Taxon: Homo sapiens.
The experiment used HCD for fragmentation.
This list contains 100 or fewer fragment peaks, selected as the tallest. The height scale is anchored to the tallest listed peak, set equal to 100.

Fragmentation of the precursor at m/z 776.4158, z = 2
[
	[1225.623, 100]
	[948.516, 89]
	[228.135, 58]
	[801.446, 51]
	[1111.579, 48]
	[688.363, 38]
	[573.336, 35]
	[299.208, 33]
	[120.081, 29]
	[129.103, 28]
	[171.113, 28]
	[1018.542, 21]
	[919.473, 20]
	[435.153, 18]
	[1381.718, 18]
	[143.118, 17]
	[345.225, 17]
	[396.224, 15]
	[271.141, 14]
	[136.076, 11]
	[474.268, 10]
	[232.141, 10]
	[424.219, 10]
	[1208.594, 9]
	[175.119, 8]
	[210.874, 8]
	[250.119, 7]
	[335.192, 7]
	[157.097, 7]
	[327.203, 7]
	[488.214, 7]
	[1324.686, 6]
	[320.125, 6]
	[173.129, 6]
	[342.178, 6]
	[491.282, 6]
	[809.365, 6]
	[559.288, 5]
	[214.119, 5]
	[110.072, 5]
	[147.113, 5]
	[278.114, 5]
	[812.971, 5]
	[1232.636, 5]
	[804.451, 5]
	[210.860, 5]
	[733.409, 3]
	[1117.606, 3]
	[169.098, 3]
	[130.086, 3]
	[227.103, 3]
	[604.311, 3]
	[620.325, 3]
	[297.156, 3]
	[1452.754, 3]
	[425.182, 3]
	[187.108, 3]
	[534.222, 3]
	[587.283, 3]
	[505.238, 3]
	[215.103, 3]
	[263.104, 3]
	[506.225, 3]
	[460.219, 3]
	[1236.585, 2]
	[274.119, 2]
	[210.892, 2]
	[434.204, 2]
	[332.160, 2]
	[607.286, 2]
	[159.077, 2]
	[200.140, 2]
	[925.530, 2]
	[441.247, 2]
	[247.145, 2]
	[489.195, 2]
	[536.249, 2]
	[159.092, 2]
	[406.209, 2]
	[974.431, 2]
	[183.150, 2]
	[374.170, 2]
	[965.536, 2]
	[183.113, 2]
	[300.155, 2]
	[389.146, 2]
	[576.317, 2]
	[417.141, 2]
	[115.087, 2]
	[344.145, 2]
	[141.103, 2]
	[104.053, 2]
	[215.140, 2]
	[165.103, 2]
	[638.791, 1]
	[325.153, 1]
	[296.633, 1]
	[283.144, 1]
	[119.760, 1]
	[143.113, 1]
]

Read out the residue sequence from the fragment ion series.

From precursor m/z 776.4158 and charge 2+, the neutral mass comes to 1550.817 Da.

y ions, from the C-terminus, starting at water plus a proton (19.018):
y1 175.119: +156.101 = R
y2 232.141: +57.022 = G
y3 345.225: +113.084 = L/I
y4 474.268: +129.043 = E
y5 573.336: +99.068 = V
y6 688.363: +115.027 = D
y7 801.446: +113.083 = L/I
y8 948.516: +147.070 = F
y9 1111.579: +163.063 = Y
y10 1225.623: +114.044 = N
y11 1324.686: +99.063 = V
y12 1381.718: +57.032 = G
y13 1452.754: +71.036 = A
End of the y ladder to MH+: 99.07 = V

The b ladder begins at 1.007 (a proton) and is read from the N-terminus:
b2 171.113: +170.106 = a gap consistent with A + V, or G + L/I
b3 228.135: +57.022 = G
b4 327.203: +99.068 = V
b5 441.247: +114.044 = N
b6 604.311: +163.064 = Y

matched_peptide = VAGVNYFLDVELGR; calculated_mass = 1550.809 Da. The ladders do not distinguish L from I.

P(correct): 99%
Explained peaks: 120.081 imm(F), 129.103 GV-CO internal, 136.076 imm(Y), 143.118 a2, 157.097 GV internal, 171.113 b2, 175.119 y1, 187.108 DV-CO internal, 200.140 a3, 214.119 VN internal, 215.103 DV internal, 228.135 b3, 232.141 y2, 250.119 NY-CO internal, 271.141 GVN internal, 278.114 NY internal, 299.208 a4, 300.155 ELG internal, 327.203 b4, 342.178 AGVN internal, 344.145 DVE internal, 345.225 y3, 424.219 b5-NH3, 425.182 NYF internal, 434.204 GVNY internal, 441.247 b5, 474.268 y4, 573.336 y5, 576.317 a6, 587.283 b6-NH3, 604.311 b6, 688.363 y6, 801.446 y7, 948.516 y8, 1111.579 y9, 1208.594 y10-NH3, 1225.623 y10, 1324.686 y11, 1381.718 y12, 1452.754 y13